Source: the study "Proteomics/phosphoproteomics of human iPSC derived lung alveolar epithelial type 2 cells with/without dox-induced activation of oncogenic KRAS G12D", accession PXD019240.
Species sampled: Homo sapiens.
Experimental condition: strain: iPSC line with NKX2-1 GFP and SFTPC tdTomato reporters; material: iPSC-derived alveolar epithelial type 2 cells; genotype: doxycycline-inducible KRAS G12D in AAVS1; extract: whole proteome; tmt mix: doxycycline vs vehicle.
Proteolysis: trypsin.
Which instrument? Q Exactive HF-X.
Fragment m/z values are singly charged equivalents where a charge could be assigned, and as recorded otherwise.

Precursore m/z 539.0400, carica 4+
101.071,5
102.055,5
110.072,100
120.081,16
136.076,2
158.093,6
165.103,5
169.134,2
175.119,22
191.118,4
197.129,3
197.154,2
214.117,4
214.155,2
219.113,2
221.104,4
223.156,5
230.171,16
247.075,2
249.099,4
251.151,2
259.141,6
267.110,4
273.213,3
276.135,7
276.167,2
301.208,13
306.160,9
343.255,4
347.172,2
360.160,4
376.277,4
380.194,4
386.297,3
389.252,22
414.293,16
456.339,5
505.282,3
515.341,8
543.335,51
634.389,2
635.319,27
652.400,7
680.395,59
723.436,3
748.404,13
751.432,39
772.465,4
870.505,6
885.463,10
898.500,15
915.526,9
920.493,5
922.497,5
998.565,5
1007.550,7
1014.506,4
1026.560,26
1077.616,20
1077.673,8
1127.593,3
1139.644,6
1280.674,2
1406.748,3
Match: [+229.1629]-ALEHAFQLEHIMDLTR - secure, 99%
Modified residues: a TMT 6/10/11-plex tag on the N-terminus
Calculated monoisotopic mass: 2152.1302 Da
Precursor error: +0.3 ppm
Share of listed intensity explained: 83%
Bond coverage: 14 of 15
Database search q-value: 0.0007
Organism: Homo sapiens
Order not shown by the fragments: M12-D13
Labelled peaks: 175.12: y_1; 276.17: y_2; 389.25: y_3; 635.32: y_5; 748.40: y_6; 885.46: y_7; 1014.51: y_8; 1127.59: y_9; 301.21: b_1; 414.29: b_2; 543.34: b_3; 680.40: b_4; 751.43: b_5; 898.50: b_6; 1026.56: b_7; 1139.64: b_8; 158.09: y_1-NH3; 259.14: y_2-NH3; 273.21: a_1; 386.30: a_2; 515.34: a_3; 652.40: a_4; 723.44: a_5; 870.51: a_6; 998.57: a_7; 191.12: internal AF-CO; 219.11: internal AF; 223.16: internal HI-CO; 247.08: internal MD; 249.10: internal EH-H2O; 251.15: internal HI; 267.11: internal EH; 276.14: internal FQ; 347.17: internal AFQ; 360.16: internal IMD; 380.19: internal LEH; 101.07: immonium Q; 102.06: immonium E; 110.07: immonium H; 120.08: immonium F; 230.17: tag ion